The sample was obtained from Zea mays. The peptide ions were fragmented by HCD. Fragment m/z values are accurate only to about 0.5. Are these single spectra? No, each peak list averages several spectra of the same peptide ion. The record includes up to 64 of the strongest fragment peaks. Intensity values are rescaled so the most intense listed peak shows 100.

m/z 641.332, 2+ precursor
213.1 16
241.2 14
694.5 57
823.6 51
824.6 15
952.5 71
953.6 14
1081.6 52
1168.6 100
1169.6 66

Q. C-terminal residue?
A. K, that is, lysine.

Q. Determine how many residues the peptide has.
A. Length: 11 residues.

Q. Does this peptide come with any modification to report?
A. No, there is none to report.

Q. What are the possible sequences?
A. ISEEEYISAIK 99%

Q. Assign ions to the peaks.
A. 1168.6 y10 | 952.5 y8 | 1169.6 y10 M+1 | 694.5 y6 | 1081.6 y9 | 823.6 y7 | 824.6 y7 M+1 | 953.6 y8 M+1

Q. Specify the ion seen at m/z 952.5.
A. The m/z 952.5 peak is y8, meaning the last 8 residues (EEYISAIK), charge 1+.